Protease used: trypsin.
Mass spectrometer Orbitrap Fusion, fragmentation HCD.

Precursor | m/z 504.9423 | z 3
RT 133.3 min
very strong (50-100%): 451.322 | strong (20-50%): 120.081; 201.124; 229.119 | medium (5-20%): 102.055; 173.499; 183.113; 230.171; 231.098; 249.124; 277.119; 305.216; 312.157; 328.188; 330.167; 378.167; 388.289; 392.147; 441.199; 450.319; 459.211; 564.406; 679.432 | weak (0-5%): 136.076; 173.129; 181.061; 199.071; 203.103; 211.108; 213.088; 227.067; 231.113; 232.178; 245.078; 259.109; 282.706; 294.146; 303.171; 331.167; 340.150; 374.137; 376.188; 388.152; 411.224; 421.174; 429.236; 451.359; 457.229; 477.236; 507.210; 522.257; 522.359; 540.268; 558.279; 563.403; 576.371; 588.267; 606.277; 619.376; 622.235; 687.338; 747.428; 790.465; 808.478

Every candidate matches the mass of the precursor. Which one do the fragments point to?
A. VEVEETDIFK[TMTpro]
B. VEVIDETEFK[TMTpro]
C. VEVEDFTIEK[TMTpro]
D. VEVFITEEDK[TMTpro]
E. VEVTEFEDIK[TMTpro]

E, VEVTEFEDIK[TMTpro]. The number of matched b and y ions is 4 for A, 3 for B, 4 for C, 3 for D and 9 for E.

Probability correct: 99%
Fragment ions: 102.055: imm E, 120.081: imm F, 201.124: a2, 203.103: internal TE-CO, 211.108: b2-H2O, 213.088: internal TE-H2O, 227.067: internal ED-H2O, 229.119: b2, 231.098: internal TE, 245.078: internal ED, 249.124: internal EF-CO, 259.109: internal EF-H2O, 277.119: internal EF, 282.706: y2++, 305.216: intact tag, 312.157: internal EVT-H2O, 328.188: b3, 330.167: internal EVT, 374.137: internal FED-H2O, 378.167: internal TEF, 392.147: internal FED, 411.224: b4-H2O, 429.236: b4, 451.322: y1, 459.211: internal EVTE, 477.236: internal VTEF, 507.210: internal TEFE, 540.268: b5-H2O, 558.279: b5, 564.406: y2, 679.432: y3, 687.338: b6-H2O, 790.465: y4-H2O, 808.478: y4